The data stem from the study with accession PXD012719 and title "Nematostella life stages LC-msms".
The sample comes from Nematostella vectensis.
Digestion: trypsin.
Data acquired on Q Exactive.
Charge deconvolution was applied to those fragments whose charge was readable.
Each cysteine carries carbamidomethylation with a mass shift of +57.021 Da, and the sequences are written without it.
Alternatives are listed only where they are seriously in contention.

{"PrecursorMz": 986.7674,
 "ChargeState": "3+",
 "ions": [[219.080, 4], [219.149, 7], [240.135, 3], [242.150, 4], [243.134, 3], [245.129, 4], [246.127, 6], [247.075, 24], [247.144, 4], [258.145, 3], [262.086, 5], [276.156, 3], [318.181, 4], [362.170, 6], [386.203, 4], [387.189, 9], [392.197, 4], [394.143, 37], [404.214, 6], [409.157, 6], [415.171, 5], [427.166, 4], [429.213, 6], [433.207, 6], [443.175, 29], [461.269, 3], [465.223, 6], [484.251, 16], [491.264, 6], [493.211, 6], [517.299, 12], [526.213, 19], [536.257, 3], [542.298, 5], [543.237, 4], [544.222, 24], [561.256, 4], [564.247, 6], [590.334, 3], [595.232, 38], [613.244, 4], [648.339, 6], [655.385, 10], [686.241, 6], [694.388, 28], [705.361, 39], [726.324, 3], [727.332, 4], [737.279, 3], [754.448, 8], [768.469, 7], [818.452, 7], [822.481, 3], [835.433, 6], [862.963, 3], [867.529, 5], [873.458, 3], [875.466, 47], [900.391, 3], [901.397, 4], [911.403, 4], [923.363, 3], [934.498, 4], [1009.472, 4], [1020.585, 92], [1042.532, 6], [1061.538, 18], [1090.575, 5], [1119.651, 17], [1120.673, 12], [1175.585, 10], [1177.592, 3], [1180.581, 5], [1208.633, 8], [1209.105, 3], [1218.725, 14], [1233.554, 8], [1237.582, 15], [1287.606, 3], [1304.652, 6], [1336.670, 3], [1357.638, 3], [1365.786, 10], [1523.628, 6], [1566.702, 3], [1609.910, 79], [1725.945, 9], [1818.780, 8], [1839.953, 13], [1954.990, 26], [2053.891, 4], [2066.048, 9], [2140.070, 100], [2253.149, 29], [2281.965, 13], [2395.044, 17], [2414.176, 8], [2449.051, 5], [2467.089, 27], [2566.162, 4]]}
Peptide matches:
- MDFVALNDFSHDMMENWGIGMLQEK (99%)
Modified residues: none
Protein match: glutamyl aminopeptidase (NEMVEDRAFT_v1g246015, A7SLF6)
Location: 234-258
Marked peaks: 219.08 [a2]; 247.08 [b2]; 258.15 [y2-H2O]; 276.16 [y2]; 318.18 [FVA internal]; 362.17 [DFV internal]; 386.20 [y3-H2O]; 387.19 [y3-NH3]; 394.14 [b3]; 404.21 [y3]; 433.21 [DFVA internal]; 493.21 [b4]; 517.30 [y4]; 536.26 [a5]; 564.25 [b5]; 648.34 [y5]; 705.36 [y6]; 818.45 [y7]; 875.47 [y8]; 901.40 [y15-NH3^2+]; 1061.54 [y9]; 1175.59 [y10]; 1233.55 [y21^2+]; 1287.61 [y11-NH3]; 1523.63 [b13]; 1566.70 [y13]; 1818.78 [y15]; 2281.97 [y19]; 2395.04 [y20]; 2449.05 [y21-NH3]